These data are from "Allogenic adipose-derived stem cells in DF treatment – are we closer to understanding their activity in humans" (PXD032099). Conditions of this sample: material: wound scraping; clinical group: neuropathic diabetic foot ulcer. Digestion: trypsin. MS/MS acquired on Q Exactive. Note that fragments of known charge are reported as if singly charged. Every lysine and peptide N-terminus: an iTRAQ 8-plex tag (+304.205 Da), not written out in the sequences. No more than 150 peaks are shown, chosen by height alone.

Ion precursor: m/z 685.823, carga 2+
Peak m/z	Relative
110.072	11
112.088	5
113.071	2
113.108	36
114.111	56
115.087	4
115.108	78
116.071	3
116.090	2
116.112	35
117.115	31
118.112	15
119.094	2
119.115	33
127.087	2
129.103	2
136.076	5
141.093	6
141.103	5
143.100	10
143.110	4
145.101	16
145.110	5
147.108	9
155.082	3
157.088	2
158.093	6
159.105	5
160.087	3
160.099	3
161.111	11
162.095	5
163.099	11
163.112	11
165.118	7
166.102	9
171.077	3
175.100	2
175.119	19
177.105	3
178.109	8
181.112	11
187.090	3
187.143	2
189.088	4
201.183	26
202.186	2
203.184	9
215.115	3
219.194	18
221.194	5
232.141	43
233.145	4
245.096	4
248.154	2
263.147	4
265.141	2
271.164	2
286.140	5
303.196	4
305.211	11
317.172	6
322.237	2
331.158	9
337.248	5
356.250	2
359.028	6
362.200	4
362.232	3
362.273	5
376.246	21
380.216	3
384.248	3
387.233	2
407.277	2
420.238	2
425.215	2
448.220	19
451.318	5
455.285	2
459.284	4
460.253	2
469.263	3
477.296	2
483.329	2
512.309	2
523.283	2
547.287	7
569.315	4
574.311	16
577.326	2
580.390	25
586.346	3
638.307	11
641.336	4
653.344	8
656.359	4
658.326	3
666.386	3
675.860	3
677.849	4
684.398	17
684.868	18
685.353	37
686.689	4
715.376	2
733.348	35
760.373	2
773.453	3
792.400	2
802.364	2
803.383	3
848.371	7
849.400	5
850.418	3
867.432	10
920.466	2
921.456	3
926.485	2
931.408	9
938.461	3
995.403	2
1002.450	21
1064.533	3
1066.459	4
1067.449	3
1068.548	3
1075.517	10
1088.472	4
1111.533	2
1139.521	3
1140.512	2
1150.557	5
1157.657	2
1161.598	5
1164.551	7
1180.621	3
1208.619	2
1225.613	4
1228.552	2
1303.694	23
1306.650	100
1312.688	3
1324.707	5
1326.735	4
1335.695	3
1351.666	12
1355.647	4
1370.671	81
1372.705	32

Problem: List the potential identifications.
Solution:
1. AM(ox)N(deam)GESLDGR | 99%

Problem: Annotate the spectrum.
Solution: immonium R-NH3 = 112.088 | reporter = 113.108 | reporter = 114.111 | reporter = 115.108 | reporter = 116.112 | reporter = 117.115 | reporter = 118.112 | reporter = 119.115 | y1-NH3 = 158.093 | y1 = 175.119 | y2-NH3 = 215.115 | y2 = 232.141 | y2 iso1 = 233.145 | y5-H2O++ = 265.141 | cleaved tag = 305.211 | b1 = 376.246 | b2-CH4SO = 459.284 | y4 = 460.253 | b2 = 523.283 | y5 = 547.287 | b3-CH4SO = 574.311 | b3 = 638.307 | y6-H2O = 658.326 | y7 = 733.348 | b5-CH4SO = 760.373 | y8 = 848.371 | y9-CH4SO = 931.408 | y9 = 995.403 | b8-CH4SO = 1075.517 | b8 = 1139.521